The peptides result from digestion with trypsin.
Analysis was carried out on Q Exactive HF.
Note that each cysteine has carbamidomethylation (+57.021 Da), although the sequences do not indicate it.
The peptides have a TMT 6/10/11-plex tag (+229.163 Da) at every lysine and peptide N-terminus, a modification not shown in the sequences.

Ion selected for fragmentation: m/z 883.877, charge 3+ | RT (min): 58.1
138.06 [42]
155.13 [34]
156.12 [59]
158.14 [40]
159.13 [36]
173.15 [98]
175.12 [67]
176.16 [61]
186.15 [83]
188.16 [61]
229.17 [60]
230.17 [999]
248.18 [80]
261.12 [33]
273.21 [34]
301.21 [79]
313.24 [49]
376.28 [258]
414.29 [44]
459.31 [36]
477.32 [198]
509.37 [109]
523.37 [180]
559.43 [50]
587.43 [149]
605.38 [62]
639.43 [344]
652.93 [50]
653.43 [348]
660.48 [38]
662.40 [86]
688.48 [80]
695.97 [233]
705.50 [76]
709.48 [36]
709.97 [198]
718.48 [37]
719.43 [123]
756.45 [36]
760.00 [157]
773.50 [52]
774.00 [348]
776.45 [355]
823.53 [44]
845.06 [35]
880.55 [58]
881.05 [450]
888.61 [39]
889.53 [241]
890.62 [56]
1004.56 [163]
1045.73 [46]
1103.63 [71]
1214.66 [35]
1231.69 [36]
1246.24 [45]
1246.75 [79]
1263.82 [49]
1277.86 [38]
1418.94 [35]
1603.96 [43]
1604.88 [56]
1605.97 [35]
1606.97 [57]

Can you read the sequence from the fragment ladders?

At charge 3+, a precursor m/z of 883.877 gives a neutral mass of 2648.609 Da.

y ladder, read from the C-terminal end, beginning with water plus a proton (19.018):
y1 376.28: +357.26 = K(+229.16)
y2 477.32: +101.04 = T
y3 605.38: +128.06 = Q
y4 662.40: +57.02 = G
y5 719.43: +57.03 = G
y6 776.45: +57.02 = G
y7 889.53: +113.08 = L/I
y8 1004.56: +115.03 = D
y9 1103.63: +99.07 = V
y10 1231.69: +128.06 = Q
y? 1604.88: +373.19 = a stretch of undetermined residues
Step from the last y ion to MH+: 1044.74 = a stretch of undetermined residues

b ladder (N-terminus first), start = proton (1.007):
b1 587.43: +586.42 = K(+229.16) with the terminal +229.16
b2 688.48: +101.05 = T
b3 1045.73: +357.25 = K(+229.16)
b? 1418.94: +373.21 = a stretch of undetermined residues

Putting the steps together: KTK<gap 373.21>QVDLGGGQTK. This is not a full sequence. Any L could be I.

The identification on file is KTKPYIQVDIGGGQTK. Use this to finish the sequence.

PYI weighs 373.200, for the gap of 373.21.
Total: 2648.604 Da calculated, 2648.609 Da from the precursor.

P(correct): 99%
Matched peaks:
| m/z | ion |
|---|---|
| 230.17 | cleaved tag |
| 261.12 | internal PY |
| 376.28 | y1 |
| 459.31 | y2-H2O |
| 477.32 | y2 |
| 523.37 | b3++ |
| 559.43 | a1 |
| 587.43 | b1 |
| 605.38 | y3 |
| 653.43 | b5++ |
| 660.48 | a2 |
| 662.40 | y4 |
| 688.48 | b2 |
| 709.97 | b6++ |
| 719.43 | y5 |
| 774.00 | b7++ |
| 776.45 | y6 |
| 823.53 | b8++ |
| 881.05 | b9++ |
| 889.53 | y7 |
| 1004.56 | y8 |
| 1045.73 | b3 |
| 1103.63 | y9 |
| 1214.66 | y10-NH3 |
| 1231.69 | y10 |
| 1418.94 | b6 |
| 1604.88 | y13 |